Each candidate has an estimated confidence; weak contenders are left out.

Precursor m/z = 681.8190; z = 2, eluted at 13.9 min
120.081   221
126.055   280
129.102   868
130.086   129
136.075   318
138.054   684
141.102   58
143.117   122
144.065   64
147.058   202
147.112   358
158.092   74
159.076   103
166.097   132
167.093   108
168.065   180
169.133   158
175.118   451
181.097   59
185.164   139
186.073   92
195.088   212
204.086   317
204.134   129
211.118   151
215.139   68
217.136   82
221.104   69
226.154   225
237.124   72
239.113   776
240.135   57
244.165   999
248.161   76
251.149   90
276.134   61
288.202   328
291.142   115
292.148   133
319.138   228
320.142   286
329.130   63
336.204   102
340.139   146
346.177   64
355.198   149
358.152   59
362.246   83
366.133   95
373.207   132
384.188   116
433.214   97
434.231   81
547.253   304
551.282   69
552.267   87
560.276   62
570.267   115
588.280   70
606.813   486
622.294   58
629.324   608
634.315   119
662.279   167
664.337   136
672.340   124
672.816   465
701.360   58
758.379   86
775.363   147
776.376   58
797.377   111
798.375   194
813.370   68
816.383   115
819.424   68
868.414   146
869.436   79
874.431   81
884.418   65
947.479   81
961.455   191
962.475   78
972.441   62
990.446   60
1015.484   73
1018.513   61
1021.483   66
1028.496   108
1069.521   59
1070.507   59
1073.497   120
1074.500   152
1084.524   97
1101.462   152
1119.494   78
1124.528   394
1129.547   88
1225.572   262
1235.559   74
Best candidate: HTYSVIDC[Propionamide]EPK (prob. 0.90)
Mods: propionamide on C8; Formula: C59H91N15O20S; Calculated mass: 1361.6286 Da; Precursor error: -3.7 ppm; Share of listed intensity explained: 41%; Cleavages seen: 10 of 10; Residues the ladder does not order: none
Fragment assignments: 147.11 [y(1) +K], 244.17 [y(2) +P], 373.21 [y(3) +E], 547.25 [y(4) +C[Propionamide]], 662.28 [y(5) +D], 775.36 [y(6) +I], 874.43 [y(7) +V], 961.46 [y(8) +S], 1124.53 [y(9) +Y], 1225.57 [y(10) +T], 239.11 [b(2) +HT], 588.28 [b(5) +YSV], 701.36 [b(6) +I], 816.38 [b(7) +D], 129.10 [y(1)-18], 130.09 [y(1)-17], 226.15 [y(2)-18], 355.20 [y(3)-18], 221.10 [b(2)-18], 570.27 [b(5)-18], 798.38 [b(7)-18], 1101.46 [b(9)-18], 211.12 [a(2)], 672.82 [prec-18(2+)], 136.08 [imm Y]

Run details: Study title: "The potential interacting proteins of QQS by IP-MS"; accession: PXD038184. The specimen is from Arabidopsis thaliana. Recorded for this sample: material: anthers; time: flower stage 12-15; extract: immunoprecipitate. The protease used was trypsin. MS2 spectra: HCD, acquired on LTQ.